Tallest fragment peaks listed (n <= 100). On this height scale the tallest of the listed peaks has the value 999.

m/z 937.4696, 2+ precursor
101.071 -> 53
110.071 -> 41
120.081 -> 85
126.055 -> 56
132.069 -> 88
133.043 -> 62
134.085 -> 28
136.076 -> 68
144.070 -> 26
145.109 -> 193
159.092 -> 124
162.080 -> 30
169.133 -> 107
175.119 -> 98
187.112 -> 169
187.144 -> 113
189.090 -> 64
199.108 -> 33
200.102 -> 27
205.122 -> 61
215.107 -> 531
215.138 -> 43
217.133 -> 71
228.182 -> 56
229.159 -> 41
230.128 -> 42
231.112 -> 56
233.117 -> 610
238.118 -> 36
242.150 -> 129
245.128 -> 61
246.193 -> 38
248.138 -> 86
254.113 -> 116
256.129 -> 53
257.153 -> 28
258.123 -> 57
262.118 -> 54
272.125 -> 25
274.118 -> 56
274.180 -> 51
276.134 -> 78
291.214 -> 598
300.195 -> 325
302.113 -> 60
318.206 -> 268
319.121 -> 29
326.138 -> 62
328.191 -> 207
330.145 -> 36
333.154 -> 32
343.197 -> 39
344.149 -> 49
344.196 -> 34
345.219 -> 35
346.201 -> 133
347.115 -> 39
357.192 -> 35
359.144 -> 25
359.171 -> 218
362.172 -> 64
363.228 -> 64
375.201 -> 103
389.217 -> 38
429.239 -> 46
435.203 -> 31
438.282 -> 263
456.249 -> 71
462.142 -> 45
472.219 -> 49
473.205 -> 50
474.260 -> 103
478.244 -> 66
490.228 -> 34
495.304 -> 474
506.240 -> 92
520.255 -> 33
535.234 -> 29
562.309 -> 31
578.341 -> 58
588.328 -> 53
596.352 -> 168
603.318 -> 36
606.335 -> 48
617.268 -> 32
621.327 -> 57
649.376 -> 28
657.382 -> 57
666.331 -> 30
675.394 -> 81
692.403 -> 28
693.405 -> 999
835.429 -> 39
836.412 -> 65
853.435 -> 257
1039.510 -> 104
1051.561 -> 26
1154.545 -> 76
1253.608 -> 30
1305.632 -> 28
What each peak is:
ion	m/z
y1	291.214
y2	438.282
y3	495.304
y4	596.352
y5	693.405
y6	853.435
y7	1039.510
y7(2+)	520.255
y8	1154.545
y9	1253.608
b2	345.219
b3	474.260
b4	621.327
b6	835.429
y4-H2O	578.341
y5-H2O	675.394
y6-NH3	836.412
b3-H2O	456.249
b4-H2O	603.318
PTG-H2O internal	238.118
PTG internal	256.129
FVD internal	362.172
DWC[Carbamidomethyl] internal	462.142
imm. F	120.081
imm. C(cam)	133.043
imm. W	159.092
cleaved tag	145.109
Candidate: [iTRAQ4plex]-SIQ[Deamidated]FVDWC[Carbamidomethyl]PTGFK[iTRAQ4plex] - leaning, 80%

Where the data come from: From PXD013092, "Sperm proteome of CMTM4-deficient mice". The sample under study is from Mus musculus. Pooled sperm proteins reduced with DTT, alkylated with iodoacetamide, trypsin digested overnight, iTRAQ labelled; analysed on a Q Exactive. The sample: material: sperm; itraq mix: Cmtm4 knockout and wild type. Enzyme: trypsin. Source instrument: Q Exactive.